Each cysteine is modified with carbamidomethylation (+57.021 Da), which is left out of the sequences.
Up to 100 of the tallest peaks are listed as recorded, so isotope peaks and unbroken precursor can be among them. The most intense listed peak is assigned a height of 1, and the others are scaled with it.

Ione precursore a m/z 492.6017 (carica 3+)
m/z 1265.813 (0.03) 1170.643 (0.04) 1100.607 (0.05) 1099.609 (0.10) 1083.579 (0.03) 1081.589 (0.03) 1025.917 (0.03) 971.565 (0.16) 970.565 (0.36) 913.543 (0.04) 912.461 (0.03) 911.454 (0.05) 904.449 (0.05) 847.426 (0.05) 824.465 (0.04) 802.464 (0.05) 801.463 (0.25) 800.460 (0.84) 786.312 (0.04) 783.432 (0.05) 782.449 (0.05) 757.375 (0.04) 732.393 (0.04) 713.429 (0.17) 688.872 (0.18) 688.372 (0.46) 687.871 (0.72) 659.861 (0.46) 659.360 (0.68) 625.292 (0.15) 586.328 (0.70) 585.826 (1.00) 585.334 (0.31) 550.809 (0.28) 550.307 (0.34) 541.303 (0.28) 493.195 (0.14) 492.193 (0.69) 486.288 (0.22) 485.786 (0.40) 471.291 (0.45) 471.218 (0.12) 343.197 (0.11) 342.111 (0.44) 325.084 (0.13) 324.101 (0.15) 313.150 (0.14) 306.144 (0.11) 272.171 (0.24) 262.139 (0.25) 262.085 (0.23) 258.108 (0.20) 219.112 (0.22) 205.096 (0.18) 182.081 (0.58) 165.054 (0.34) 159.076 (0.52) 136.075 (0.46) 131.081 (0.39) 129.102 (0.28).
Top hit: TGFAEGISKNPNLK, probability 99%
Mods: none; Precursor neutral mass: 1474.783 Da; Order not shown by the fragments: P11-K14
Fragment annotation: y1-H2O = 129.102, a2 = 131.081, b2 = 159.076, int. GF = 205.096, int. FA = 219.112, int. AEG = 258.108, b3 = 306.144, y4 = 471.291, y9 2+ = 485.786, y9 2+ M+1 = 486.288, y10-H2O 2+ = 541.303, y10 2+ = 550.307, y10 2+ M+1 = 550.809, y5 = 585.334, y11 2+ = 585.826, y11 2+ M+1 = 586.328, y12 2+ = 659.360, y12 2+ M+1 = 659.861, y13 2+ = 687.871, y13 2+ M+1 = 688.372, y13 2+ M+2 = 688.872, y6 = 713.429, y7-H2O = 782.449, y7-NH3 = 783.432, y7 = 800.460, y7 M+1 = 801.463, y7 M+2 = 802.464, y8 = 913.543, y9 = 970.565, y9 M+1 = 971.565, y10-H2O = 1081.589, y10 = 1099.609, y10 M+1 = 1100.607, y11 = 1170.643

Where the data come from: Sample origin: Mycolicibacterium smegmatis. Recorded for this sample: material: cells; genotype: ApeB-FLAG; treatment: anhydrotetracycline induction; dose: 10 ng/mL anhydrotetracycline; time: stationary phase (24 h); medium: Middlebrook 7H9 with 0.2% glycerol and 0.05% Tween 80; extract: anti-FLAG immunoprecipitation eluate. The protease used was trypsin. MS instrument: Orbitrap Fusion Lumos | fragmentation: HCD.